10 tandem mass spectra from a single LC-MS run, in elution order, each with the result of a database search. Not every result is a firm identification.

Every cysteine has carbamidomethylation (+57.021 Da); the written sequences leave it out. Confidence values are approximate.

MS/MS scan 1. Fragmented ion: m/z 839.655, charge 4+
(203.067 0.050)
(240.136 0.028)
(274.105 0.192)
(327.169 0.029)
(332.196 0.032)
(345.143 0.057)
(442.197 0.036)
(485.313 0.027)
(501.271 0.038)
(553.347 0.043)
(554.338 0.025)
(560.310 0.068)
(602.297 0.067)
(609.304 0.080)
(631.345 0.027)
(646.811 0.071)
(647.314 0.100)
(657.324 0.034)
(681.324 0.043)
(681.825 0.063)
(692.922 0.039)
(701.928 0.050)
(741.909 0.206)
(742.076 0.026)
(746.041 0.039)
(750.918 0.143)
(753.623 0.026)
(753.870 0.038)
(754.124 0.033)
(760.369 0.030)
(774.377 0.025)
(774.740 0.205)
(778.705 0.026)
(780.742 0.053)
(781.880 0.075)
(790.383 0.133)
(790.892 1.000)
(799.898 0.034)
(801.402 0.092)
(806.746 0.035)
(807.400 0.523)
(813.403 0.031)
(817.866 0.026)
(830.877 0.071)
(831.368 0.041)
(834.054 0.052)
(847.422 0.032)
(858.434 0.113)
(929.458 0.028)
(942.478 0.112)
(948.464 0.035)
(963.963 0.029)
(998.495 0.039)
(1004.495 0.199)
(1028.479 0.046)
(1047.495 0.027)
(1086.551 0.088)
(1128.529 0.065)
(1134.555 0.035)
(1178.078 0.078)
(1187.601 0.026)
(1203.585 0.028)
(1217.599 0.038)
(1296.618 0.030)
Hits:
#1 SDAAPAASDSKPSSAEPAPSSKETPAASEAPSSAAK - good, 90%
Molecular formula: C138H223N39O58
Cleavages seen: 13 of 35
From protein: Brain acid soluble protein 1 (Basp1, Q91XV3)
Neutral mass: 3354.591 Da
Marked peaks: y6 = 560.31, y7 = 631.35, y9 = 847.42, y12 = 1086.55, y13 = 1187.60, y18^2 = 858.43, y20^2 = 942.48, y25^2 = 1178.08, y30^3 = 948.46, y32^3 = 1004.50, b2 = 203.07, b3 = 274.11, b4 = 345.14, b5 = 442.20, y21-NH3^2 = 998.50, int AAP = 240.14, int PAAS = 327.17

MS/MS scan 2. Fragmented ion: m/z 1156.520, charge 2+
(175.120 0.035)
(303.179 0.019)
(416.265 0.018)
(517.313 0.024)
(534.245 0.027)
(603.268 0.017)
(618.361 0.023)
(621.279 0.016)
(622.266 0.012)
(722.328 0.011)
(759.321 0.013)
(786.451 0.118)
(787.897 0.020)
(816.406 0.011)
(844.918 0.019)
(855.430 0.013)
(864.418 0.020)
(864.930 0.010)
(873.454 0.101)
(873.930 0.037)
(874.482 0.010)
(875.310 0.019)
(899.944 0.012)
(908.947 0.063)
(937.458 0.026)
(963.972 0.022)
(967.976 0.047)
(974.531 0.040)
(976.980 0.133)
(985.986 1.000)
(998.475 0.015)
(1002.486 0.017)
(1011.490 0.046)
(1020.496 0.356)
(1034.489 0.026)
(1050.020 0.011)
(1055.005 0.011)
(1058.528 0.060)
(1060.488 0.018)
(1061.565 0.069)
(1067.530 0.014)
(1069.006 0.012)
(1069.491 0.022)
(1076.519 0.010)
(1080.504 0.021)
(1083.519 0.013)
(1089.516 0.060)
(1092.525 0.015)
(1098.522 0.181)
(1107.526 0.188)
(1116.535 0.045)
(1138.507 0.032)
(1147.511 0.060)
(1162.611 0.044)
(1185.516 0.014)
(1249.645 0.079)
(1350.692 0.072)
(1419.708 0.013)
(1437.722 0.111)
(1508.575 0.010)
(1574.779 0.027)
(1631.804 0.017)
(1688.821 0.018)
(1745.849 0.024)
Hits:
#1 SSS(ph)PGAGGGHSTSTSTSPATTLQR - good, 95%
Molecular formula: C88H147N30O41P
Cleavages seen: 20 of 23
From protein: IQ motif and SEC7 domain-containing protein 2 (Iqsec2, Q5DU25)
Neutral mass: 2311.025 Da
Marked peaks: y1 = 175.12, y2 = 303.18, y3 = 416.27, y4 = 517.31, y5 = 618.36, y7 = 786.45, y9 = 974.53, y10 = 1061.57, y11 = 1162.61, y12 = 1249.65, y13 = 1350.69, y14 = 1437.72, y15 = 1574.78, y15^2 = 787.90, y16 = 1631.80, y16^2 = 816.41, y17 = 1688.82, y17^2 = 844.92, y18 = 1745.85, y19^2 = 908.95, y20^2 = 937.46, y21^2 = 985.99, y22^2 = 1069.49, b10 = 875.31, y14-H2O = 1419.71, y18-H2O^2 = 864.42, y19-H2O^2 = 899.94, y21-H2O^2 = 976.98, y22-H3PO4^2 = 1020.50, y22-H2O^2 = 1060.49, b17-H2O = 1508.58, precursor-H3PO4^2 = 1107.53, precursor-H2O^2 = 1147.51

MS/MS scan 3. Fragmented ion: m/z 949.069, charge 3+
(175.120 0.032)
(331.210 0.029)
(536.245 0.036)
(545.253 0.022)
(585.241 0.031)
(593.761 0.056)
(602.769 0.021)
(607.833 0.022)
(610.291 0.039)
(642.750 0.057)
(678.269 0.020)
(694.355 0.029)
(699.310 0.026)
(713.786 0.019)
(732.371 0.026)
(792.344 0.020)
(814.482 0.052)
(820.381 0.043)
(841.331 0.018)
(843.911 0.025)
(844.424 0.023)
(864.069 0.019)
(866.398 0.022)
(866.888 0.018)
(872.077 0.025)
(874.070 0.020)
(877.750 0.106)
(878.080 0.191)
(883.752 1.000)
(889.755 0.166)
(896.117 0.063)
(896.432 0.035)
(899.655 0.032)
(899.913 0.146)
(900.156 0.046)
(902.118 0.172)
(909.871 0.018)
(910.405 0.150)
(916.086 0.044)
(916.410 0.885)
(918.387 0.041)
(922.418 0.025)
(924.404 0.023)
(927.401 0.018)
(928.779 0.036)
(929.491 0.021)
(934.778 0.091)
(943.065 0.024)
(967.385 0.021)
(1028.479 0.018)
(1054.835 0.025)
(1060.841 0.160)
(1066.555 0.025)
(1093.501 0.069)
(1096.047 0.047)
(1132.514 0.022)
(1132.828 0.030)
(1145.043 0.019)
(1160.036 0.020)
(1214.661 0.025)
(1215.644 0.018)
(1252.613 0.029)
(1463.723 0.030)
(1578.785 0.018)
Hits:
#1 RTGES(ph)ARSEDDAAS(ph)GEHDIQIEGVR - speculative, 35%
#2 RTGESARS(ph)EDDAAS(ph)GEHDIQIEGVR - speculative, 30%
#3 RT(ph)GESARSEDDAAS(ph)GEHDIQIEGVR - speculative, 25%
Positional isomers that this scan does not fully resolve.
From protein: Synaptic vesicle 2-related protein (Svop, Q8BFT9)
Neutral mass: 2844.185 Da
Marked peaks for the leading candidate: y1 = 175.12, y3 = 331.21, y7 = 814.48, y9 = 1066.56, y11 = 1252.61, b10^2 = 585.24, b11^2 = 642.75, b12^2 = 678.27, b13^2 = 713.79, y14-H3PO4 = 1463.72, y14-H3PO4^2 = 732.37, b10-H3PO4^2 = 536.25, b11-H3PO4^2 = 593.76, b16-H3PO4^2 = 841.33, b17-H3PO4^2 = 909.87, b18-H3PO4^2 = 967.39, precursor-H3PO4^3 = 916.41, precursor-H2O^3 = 943.07

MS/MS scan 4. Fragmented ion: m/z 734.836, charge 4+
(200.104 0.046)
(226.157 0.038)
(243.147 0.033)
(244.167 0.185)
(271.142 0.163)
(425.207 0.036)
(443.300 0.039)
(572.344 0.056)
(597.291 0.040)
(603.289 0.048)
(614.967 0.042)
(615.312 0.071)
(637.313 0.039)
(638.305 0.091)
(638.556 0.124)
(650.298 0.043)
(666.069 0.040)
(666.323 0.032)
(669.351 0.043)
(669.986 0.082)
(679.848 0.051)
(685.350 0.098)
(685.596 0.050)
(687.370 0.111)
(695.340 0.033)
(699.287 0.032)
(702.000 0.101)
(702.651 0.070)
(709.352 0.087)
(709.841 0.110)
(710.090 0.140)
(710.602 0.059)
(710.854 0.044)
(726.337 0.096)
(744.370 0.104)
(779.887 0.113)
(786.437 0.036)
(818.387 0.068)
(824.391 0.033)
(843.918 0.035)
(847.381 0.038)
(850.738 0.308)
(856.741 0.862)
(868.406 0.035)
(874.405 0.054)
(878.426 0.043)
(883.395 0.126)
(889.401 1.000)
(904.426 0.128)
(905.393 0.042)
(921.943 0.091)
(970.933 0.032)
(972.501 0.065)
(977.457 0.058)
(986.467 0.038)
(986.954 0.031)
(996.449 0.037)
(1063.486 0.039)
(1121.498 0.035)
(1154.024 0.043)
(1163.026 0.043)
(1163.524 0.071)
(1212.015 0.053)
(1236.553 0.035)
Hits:
#1 AAQPPTETAESS(ph)QAEEEKDAVDEAKPK - fair, 80%
#2 AAQPPTETAES(ph)SQAEEEKDAVDEAKPK - speculative, 20%
Positional isomers that this scan does not fully resolve.
From protein: Neuromodulin (Gap43, P06837)
Neutral mass: 2935.315 Da
Marked peaks for the leading candidate: y2 = 244.17, y4 = 443.30, y5 = 572.34, y6 = 687.37, y7 = 786.44, y9 = 972.50, y12^2 = 679.85, y13^2 = 744.37, y14^2 = 779.89, y15^2 = 843.92, y17^2 = 970.93, y20^2 = 1121.50, y22^2 = 1236.55, y24^3 = 889.40, b3 = 271.14, b7 = 695.34, y2-H2O = 226.16, y16-H3PO4^2 = 878.43, y17-H3PO4^2 = 921.94, y18-H3PO4^2 = 986.47, a3 = 243.15, int AQ = 200.10, int PPTE = 425.21, int PPTETA = 597.29

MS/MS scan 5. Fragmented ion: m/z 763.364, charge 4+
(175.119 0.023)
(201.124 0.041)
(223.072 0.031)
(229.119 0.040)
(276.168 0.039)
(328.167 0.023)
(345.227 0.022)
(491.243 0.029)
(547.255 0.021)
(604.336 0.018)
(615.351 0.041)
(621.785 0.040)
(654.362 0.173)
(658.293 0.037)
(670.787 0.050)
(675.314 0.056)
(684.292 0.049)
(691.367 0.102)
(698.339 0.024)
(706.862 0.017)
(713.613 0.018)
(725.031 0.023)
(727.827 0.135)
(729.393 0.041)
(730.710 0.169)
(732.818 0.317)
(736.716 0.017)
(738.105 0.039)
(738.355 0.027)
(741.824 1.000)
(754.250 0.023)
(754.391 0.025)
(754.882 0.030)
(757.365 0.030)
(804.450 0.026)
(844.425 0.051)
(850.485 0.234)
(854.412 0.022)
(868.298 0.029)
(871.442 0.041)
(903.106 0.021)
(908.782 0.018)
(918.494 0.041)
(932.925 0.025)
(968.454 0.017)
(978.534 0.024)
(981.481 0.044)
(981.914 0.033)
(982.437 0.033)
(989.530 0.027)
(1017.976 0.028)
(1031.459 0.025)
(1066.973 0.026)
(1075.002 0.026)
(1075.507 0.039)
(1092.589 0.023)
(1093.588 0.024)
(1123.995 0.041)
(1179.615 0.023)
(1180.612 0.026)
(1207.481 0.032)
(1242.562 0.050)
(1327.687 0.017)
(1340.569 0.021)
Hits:
#1 VES(ph)EESGDEEGKKHGGGGIVANLSEQSLK - tentative, 45%
#2 VESEES(ph)GDEEGKKHGGGGIVANLSEQSLK - tentative, 40%
Positional isomers that this scan does not fully resolve.
From protein: Protein phosphatase 1 regulatory subunit 7 (Ppp1r7, Q3UM45)
Neutral mass: 3049.427 Da
Marked peaks for the leading candidate: y5 = 604.34, y6 = 691.37, y7 = 804.45, y8 = 918.49, y9 = 989.53, b2 = 229.12, b19^2 = 981.91, b20^2 = 1031.46, b21^2 = 1066.97, b22^2 = 1124.00, b19-H3PO4^2 = 932.93, b21-H3PO4^2 = 1017.98, b22-H3PO4^2 = 1075.00, a2 = 201.12, b22-H3PO4^2 M+1 = 1075.51

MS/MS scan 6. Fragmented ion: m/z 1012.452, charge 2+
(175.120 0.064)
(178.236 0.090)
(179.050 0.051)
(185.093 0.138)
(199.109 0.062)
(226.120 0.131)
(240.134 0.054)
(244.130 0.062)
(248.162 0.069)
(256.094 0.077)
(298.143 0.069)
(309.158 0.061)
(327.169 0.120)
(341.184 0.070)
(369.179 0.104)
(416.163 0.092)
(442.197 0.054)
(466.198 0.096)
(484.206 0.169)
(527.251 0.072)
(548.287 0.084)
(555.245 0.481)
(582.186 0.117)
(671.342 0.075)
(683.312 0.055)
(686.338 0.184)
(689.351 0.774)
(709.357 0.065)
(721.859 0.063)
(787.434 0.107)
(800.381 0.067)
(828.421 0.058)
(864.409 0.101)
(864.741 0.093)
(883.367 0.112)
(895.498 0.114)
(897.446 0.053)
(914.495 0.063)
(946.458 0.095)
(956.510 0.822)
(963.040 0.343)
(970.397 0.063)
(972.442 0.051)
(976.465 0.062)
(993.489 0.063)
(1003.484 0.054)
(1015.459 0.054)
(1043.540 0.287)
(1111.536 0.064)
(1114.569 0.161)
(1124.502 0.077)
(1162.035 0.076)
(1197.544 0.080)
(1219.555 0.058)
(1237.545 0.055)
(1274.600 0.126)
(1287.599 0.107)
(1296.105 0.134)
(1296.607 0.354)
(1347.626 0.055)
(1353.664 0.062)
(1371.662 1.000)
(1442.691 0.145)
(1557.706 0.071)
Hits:
#1 ADS(ph)LDAPCASPGLPTQDTK - good, 90%
Molecular formula: C80H131N22O35PS
Cleavages seen: 9 of 18
Neutral mass: 2022.889 Da
Marked peaks: y2 = 248.16, y6 = 689.35, y9 = 956.51, y10 = 1043.54, y11 = 1114.57, y12 = 1274.60, y13 = 1371.66, y13^2 = 686.34, y14 = 1442.69, y14^2 = 721.86, y15 = 1557.71, b5 = 582.19, y6-H2O = 671.34, y13-H2O = 1353.66, b3-H3PO4 = 256.09, b4-H3PO4 = 369.18, b5-H3PO4 = 484.21, b6-H3PO4 = 555.25, b9-H3PO4 = 883.37, b10-H3PO4 = 970.40, b13-H3PO4 = 1237.55, int SP = 185.09, int PT = 199.11, int PTQ-H2O = 309.16, int PTQ = 327.17, int PCAS = 416.16, int PTQD = 442.20

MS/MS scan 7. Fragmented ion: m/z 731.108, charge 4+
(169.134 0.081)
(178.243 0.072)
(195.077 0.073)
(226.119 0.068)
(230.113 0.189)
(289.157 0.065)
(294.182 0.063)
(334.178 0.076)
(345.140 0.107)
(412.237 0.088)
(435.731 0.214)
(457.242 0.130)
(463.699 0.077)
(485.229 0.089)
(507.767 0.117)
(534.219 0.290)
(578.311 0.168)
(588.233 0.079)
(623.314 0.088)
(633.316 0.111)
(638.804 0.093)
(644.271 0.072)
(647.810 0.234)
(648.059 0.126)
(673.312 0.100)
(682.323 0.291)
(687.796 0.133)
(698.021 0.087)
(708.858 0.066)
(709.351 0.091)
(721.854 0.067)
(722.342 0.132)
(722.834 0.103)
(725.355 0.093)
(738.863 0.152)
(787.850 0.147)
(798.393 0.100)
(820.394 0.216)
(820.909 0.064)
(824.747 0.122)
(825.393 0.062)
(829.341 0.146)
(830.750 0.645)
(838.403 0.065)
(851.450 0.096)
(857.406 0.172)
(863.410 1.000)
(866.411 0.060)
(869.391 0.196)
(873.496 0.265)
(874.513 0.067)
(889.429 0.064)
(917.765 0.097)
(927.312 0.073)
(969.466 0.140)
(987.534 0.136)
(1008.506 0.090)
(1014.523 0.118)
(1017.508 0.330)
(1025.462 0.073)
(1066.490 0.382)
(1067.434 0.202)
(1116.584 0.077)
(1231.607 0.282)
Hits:
#1 GLYPGSSKPSPIYISSYSS(ph)PAREQNR - tentative, 60%
#2 GLYPGSSKPSPIYISSYS(ph)SPAREQNR - speculative, 15%
#3 GLYPGSSKPSPIYISS(ph)YSSPAREQNR - speculative, 10%
Positional isomers that this scan does not fully resolve.
From protein: Plakophilin-4 (Pkp4, Q68FH0)
Neutral mass: 2920.403 Da
Marked peaks for the leading candidate: y2 = 289.16, y7^2 = 435.73, y10^2 = 644.27, y11^2 = 687.80, y13^2 = 787.85, y14^2 = 869.39, y18^2 = 1066.49, y23^3 = 863.41, y23^4 = 647.81, y24^3 = 917.77, b3 = 334.18, y11-H3PO4^2 = 638.80, y12-H3PO4^2 = 682.32, y13-H3PO4^2 = 738.86, y14-H3PO4^2 = 820.39, y18-H3PO4^2 = 1017.51, int PGSSK = 457.24, y23^4 M+1 = 648.06

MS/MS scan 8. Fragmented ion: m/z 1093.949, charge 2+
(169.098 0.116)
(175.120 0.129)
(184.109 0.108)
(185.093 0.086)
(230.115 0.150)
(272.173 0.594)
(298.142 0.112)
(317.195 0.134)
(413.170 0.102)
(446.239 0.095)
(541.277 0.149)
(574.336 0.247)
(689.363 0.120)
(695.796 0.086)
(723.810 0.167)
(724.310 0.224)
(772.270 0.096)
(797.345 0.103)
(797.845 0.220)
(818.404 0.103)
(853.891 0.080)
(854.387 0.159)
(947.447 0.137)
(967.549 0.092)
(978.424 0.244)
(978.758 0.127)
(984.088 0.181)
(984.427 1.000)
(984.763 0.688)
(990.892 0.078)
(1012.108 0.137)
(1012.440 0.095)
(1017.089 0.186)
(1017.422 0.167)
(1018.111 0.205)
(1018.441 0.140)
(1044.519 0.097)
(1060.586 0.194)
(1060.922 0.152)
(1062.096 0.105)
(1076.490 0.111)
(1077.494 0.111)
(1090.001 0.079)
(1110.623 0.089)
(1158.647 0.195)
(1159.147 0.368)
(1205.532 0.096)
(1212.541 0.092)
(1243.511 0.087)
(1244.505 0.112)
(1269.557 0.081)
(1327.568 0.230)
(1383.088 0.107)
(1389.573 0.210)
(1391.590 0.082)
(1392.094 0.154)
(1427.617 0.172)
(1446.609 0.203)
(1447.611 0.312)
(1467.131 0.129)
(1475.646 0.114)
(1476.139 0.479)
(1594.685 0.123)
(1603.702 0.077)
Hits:
#1 S(ph)SSEITLSECDVEEPGDPR - fair, 80%
Neutral mass: 2185.883 Da
Marked peaks: y1 = 175.12, y2 = 272.17, y5 = 541.28, y12 = 1389.57, y14 = 1603.70

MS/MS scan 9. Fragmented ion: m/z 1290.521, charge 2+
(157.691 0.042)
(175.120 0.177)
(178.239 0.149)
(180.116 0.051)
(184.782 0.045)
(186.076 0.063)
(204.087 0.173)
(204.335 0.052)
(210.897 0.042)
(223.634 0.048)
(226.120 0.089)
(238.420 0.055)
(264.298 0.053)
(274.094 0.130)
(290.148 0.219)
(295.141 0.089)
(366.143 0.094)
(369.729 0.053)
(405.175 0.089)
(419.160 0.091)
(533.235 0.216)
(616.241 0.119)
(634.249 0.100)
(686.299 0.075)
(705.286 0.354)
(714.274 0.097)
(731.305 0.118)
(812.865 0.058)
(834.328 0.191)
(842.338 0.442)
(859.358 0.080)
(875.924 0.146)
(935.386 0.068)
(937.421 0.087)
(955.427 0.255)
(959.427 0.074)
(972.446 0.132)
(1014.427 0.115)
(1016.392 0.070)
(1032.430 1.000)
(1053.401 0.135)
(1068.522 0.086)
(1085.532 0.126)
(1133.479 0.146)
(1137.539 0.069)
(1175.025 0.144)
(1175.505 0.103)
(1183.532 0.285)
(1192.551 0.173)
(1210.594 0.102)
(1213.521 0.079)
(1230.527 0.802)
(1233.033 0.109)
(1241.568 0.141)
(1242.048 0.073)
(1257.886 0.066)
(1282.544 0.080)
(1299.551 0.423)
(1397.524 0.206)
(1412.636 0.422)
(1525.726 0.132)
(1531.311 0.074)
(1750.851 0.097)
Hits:
#1 QSYGES(ph)PQLLS(ph)PTPTEGDQDDR - firm, 98%
Molecular formula: C100H156N28O48P2
Cleavages seen: 10 of 21
Neutral mass: 2579.027 Da
Marked peaks: y1 = 175.12, y2 = 290.15, y3 = 405.18, y4 = 533.24, y6 = 705.29, y7 = 834.33, y9 = 1032.43, y10 = 1133.48, y11 = 1230.53, y12 = 1397.52, y9-H2O = 1014.43, y12-H3PO4 = 1299.55, y13-H3PO4 = 1412.64, y14-H3PO4 = 1525.73, y16-H3PO4^2 = 875.92, y17-H3PO4^2 = 959.43, b4-NH3 = 419.16, b6-H3PO4 = 634.25, b7-H3PO4 = 731.31, b8-H3PO4 = 859.36, b9-H3PO4 = 972.45, b9-NH3 = 1053.40, b10-H3PO4 = 1085.53, int PQ = 226.12

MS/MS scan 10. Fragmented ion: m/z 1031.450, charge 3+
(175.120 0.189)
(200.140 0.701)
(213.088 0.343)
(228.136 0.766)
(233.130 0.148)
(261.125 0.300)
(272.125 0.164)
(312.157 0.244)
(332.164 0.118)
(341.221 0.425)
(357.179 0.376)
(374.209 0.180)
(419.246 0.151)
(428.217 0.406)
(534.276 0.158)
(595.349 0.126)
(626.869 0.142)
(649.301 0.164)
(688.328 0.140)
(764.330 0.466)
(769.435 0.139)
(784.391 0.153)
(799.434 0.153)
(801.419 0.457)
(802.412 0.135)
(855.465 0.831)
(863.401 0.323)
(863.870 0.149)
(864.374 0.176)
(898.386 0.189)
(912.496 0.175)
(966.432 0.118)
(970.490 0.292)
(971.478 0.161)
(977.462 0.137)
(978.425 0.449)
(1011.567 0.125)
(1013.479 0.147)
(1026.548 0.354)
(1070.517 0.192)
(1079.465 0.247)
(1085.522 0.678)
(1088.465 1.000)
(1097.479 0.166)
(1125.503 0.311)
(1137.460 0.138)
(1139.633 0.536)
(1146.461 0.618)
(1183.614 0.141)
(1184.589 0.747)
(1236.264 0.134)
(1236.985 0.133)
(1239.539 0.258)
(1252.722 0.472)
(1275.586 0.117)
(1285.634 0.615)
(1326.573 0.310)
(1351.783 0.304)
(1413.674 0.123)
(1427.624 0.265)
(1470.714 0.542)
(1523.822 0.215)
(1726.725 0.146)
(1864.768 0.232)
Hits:
#1 NLEAPYIPDVSS(ph)PSDTSNFDVDDDMLR - good, 90%
#2 NLEAPYIPDVS(ph)SPSDTSNFDVDDDMLR - speculative, 5%
Positional isomers that this scan does not fully resolve.
Molecular formula: C128H195N32O53PS
Cleavages seen: 17 of 26
From protein: Serine/threonine-protein kinase MRCK beta (Cdc42bpb, Q7TT50)
Neutral mass: 3091.328 Da
Marked peaks for the leading candidate: y1 = 175.12, y3 = 419.25, y4 = 534.28, y5 = 649.30, y6 = 764.33, y7 = 863.40, y8 = 978.43, y9 = 1125.50, y10 = 1239.54, y11 = 1326.57, y12 = 1427.62, y15 = 1726.73, y15^2 = 863.87, y20^2 = 1146.46, b2 = 228.14, b3 = 357.18, b4 = 428.22, b6 = 688.33, b7 = 801.42, y16-H3PO4^2 = 898.39, y20-H3PO4^2 = 1097.48, y20-H2O^2 = 1137.46, b7-NH3 = 784.39, a2 = 200.14, int PDV = 312.16, int APY = 332.16, int PYI = 374.21, y15^2 M+1 = 864.37
Probably co-isolated: NIILEEGKEILVGDVGQTVDDPYTTFVK (3+), giving b3 = 341.22, y5 = 595.35, y7 = 855.47, y8 = 970.49, b9 = 1026.55, y9 = 1085.52, b10 = 1139.63, y10 = 1184.59, b11 = 1252.72, y11 = 1285.63, y13 = 1470.71

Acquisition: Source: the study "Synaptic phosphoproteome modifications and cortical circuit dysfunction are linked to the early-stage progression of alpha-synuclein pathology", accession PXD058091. The biological material was derived from Mus musculus. Recorded for this sample: strain: C57; material: sensorimotor cortex homogenate; treatment: alpha-synuclein preformed fibrils; time: 3 months post-injection; extract: phosphopeptide enrichment (PolyMAC). Proteins were subjected to digestion with trypsin. Run on Orbitrap Fusion Lumos, fragmented with HCD.